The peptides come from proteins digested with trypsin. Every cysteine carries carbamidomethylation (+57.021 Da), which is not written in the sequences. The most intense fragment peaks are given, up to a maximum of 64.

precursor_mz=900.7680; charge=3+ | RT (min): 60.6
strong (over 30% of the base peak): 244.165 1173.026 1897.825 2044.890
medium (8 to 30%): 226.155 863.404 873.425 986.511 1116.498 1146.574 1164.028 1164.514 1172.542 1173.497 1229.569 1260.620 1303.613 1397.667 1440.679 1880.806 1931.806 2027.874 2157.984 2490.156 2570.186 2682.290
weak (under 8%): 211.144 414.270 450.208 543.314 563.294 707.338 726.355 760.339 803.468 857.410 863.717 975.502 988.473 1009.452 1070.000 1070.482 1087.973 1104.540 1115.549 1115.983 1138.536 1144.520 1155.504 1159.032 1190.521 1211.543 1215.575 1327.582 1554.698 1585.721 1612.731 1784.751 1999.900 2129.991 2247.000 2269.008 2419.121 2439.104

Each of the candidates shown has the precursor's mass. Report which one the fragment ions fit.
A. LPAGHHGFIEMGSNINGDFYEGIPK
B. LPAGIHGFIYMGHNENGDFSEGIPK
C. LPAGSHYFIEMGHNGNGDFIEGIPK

Answer: C
Series b and y, matched ions: 8 for A, 8 for B and 25 for C.

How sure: 99%
Peak labels:
  244.17 y2
  2044.89 b19
  1173.03 y21-NH3++
  1897.83 b18
  863.40 b16++
  1260.62 y12
  2157.98 b20
  226.16 y2-H2O
  2027.87 b19-NH3
  1303.61 b12
  2490.16 y23
  2570.19 y24-NH3
  873.43 b8
  1146.57 y11
  1397.67 y13
  986.51 b9
  1172.54 b22++
  1164.03 b22-NH3++
  1440.68 b13
  1880.81 b18-NH3
  414.27 y4
  726.36 b7
  1554.70 b14
  2269.01 b21-H2O
  1115.55 b10
  2129.99 a20
  975.50 y9
  2439.10 b23-H2O
  2419.12 y22
  211.14 b2
  563.29 b6
  1585.72 y15
  803.47 y7
  1070.48 b20-H2O++
  543.31 y5
  450.21 int PAGSH